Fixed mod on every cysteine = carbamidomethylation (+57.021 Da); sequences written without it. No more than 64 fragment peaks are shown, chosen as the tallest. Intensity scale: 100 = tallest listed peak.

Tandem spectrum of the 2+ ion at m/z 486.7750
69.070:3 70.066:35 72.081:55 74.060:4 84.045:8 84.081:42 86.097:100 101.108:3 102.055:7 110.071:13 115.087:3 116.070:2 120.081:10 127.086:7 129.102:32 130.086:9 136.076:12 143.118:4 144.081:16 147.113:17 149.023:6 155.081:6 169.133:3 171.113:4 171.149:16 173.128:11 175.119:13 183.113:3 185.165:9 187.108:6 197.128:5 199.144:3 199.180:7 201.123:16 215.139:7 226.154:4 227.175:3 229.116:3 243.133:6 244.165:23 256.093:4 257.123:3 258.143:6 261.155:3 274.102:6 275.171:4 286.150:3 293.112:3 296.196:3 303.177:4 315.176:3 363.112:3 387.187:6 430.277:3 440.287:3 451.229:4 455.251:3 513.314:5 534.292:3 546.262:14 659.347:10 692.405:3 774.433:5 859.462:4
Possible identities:
  ISIIGGEQR (high, 99%)
PTMs: none | Chemical formula: C41H73N13O14 | Theoretical neutral mass: 971.5400 Da | Error: -4.7 ppm | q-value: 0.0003 | Source protein: Ig-like domain-containing protein (A0A3Q0KRS0) | Position in protein: 37-45 | Measured neutral mass: 971.535 Da | Stretches of unproven order: G5-E7
Assignments: 175.119: y1; 303.177: y2; 546.262: y5; 659.347: y6; 859.462: y8; 201.123: b2; 286.150: y2-NH3; 183.113: b2-H2O; 296.196: b3-H2O; 173.128: a2; 84.045: E-H2O immonium; 86.097: L/I immonium; 102.055: E immonium

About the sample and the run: The sample originates from Schistosoma mansoni. Sample conditions: material: male head; time: adult, 45 days after mouse infection; sex: male. Digested with trypsin.